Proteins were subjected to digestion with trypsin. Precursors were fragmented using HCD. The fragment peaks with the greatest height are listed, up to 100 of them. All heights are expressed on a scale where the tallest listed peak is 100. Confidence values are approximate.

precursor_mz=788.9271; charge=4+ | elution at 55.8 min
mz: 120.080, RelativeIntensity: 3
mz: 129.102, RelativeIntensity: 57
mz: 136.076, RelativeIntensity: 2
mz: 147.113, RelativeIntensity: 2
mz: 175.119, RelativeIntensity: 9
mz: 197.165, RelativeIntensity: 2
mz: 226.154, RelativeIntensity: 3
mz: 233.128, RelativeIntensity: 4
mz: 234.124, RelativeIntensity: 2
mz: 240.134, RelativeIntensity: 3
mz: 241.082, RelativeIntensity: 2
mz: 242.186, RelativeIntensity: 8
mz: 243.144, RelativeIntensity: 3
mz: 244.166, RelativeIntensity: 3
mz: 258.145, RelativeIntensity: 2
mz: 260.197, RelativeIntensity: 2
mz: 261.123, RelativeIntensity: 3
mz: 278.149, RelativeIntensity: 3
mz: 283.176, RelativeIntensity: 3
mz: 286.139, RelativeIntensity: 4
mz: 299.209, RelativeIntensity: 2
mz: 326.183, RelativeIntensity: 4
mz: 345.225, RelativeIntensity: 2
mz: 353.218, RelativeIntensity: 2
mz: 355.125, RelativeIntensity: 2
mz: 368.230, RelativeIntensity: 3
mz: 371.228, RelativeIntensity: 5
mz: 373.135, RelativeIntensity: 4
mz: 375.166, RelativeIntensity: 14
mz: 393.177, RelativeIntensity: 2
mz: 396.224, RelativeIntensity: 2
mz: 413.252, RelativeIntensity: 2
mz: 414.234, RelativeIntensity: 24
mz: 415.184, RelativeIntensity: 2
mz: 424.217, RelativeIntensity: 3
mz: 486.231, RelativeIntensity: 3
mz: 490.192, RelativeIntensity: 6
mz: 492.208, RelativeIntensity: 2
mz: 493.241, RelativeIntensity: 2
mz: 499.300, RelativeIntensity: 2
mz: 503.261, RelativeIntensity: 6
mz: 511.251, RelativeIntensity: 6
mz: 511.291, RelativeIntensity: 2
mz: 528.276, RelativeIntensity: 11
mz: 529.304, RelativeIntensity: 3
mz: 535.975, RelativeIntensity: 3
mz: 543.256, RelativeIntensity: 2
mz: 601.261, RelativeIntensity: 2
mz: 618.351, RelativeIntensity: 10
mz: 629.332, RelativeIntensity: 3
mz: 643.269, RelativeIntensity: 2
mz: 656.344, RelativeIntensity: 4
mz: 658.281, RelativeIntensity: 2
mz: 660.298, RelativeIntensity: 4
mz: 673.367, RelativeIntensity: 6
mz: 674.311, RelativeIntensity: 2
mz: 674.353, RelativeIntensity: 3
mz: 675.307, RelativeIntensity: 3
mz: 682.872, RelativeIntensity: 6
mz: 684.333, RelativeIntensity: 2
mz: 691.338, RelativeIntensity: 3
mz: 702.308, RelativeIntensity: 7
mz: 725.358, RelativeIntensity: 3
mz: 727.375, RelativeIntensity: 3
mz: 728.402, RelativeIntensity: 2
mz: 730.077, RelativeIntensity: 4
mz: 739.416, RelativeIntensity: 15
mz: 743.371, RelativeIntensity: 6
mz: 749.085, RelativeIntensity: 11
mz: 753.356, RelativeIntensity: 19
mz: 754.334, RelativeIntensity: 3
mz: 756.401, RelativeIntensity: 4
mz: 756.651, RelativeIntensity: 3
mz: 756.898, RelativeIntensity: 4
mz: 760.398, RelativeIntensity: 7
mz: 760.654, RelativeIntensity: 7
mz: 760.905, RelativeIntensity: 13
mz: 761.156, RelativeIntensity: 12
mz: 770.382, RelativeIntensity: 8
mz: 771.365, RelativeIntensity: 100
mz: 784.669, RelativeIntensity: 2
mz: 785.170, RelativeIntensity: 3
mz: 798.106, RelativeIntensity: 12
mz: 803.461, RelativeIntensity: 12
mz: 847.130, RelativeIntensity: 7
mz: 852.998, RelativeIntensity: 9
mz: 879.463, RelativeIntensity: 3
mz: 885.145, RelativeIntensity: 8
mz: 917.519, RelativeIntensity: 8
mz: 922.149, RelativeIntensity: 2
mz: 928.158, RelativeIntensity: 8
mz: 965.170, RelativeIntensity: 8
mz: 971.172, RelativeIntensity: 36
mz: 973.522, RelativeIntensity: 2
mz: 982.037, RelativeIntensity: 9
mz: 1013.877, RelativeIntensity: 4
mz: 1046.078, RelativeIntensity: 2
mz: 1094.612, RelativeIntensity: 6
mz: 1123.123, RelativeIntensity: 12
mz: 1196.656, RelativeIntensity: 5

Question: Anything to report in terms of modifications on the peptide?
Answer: No modification to report.

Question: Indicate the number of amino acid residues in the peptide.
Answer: The peptide is 28 residues long.

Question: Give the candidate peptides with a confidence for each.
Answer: LKEENFFGPKEEVKLETHIRVPASAAGR, 0.99

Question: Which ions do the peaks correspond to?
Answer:
120.080	F immonium
175.119	y1
242.186	b2
283.176	internal-GPK
353.218	b3-H2O
355.125	internal-EEN-H2O
371.228	b3
373.135	internal-EEN
499.300	y10²⁺
535.975	y15³⁺
618.351	y12²⁺
629.332	y7
674.353	y13-NH3²⁺
682.872	y13²⁺
728.402	y8
730.077	y20³⁺
739.416	y14²⁺
743.371	b6-H2O
749.085	y21³⁺
760.654	y27⁴⁺
760.905	y27⁴⁺ iso1
761.156	y27⁴⁺ iso2
784.669	precursor-NH3⁴⁺
798.106	y22³⁺
803.461	y15²⁺
847.130	y23³⁺
852.998	y16²⁺
885.145	y24³⁺
917.519	y17²⁺
928.158	y25³⁺
971.172	y26³⁺
973.522	y18-NH3²⁺
982.037	y18²⁺
1013.877	y27³⁺
1046.078	y19²⁺
1094.612	y20²⁺
1123.123	y21²⁺
1196.656	y22²⁺